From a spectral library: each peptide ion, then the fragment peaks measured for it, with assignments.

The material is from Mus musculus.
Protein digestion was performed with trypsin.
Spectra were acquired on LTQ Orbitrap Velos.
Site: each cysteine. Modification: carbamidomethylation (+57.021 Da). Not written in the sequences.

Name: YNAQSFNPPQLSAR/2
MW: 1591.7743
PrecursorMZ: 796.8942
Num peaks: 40
120.081 103 immonium F
129.098 138
130.081 70
136.076 699 immonium Y
147.090 109
158.092 81 y1-NH3
175.121 199 y1
186.094 76
198.094 61
199.131 79
200.108 110
215.104 90
226.120 66 int(PQ)
233.092 189
243.130 60
250.121 72 a2
252.097 62
258.147 102
261.086 119 b2-NH3
278.113 516 b2
279.113 109
304.129 84
323.172 107 int(PPQ)
328.173 61
333.185 145 y3
349.151 255 b3
366.176 69
384.722 73 y7++
436.262 72
446.273 76 y4
671.385 209 y6
708.404 71
751.411 192 y7-NH3
768.436 999 y7
865.438 75
882.479 272 y8
1029.546 181 y9
1116.584 269 y10
1117.572 164
1244.637 60 y11
Est. probability: 0.99